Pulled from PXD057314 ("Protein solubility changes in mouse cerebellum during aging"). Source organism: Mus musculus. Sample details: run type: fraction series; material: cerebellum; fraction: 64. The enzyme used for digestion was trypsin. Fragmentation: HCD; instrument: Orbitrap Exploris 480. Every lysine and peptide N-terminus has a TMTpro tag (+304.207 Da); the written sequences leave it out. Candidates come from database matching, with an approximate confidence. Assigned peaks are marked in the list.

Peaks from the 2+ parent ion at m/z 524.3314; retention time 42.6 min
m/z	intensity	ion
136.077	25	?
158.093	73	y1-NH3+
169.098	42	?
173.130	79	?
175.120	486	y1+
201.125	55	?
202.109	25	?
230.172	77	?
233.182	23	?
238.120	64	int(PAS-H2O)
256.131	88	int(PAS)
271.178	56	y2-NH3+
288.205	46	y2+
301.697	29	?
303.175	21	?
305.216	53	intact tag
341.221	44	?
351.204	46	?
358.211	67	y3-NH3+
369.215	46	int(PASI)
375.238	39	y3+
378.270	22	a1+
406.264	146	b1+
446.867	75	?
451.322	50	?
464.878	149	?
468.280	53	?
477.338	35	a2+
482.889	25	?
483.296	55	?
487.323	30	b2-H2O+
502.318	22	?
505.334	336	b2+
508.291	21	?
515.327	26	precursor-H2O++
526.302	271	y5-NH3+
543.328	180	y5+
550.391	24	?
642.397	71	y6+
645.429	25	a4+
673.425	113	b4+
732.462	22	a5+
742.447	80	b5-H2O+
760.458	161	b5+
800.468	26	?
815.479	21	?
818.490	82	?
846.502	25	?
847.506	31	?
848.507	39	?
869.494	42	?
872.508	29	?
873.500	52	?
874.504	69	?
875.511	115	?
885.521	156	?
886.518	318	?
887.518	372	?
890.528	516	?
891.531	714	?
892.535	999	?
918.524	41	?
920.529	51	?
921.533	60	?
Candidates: {"TVPASIR": "good"}
Chemical formula: C40[13C]7H83N11[15N]2O13; Error: +7.0 ppm; Explained intensity: 35%; Cleavages seen: 5 of 6; From protein: Glycine dehydrogenase (decarboxylating), mitochondrial (Gldc, Q91W43); Location: 99-105; Precursor neutral mass: 1046.648 Da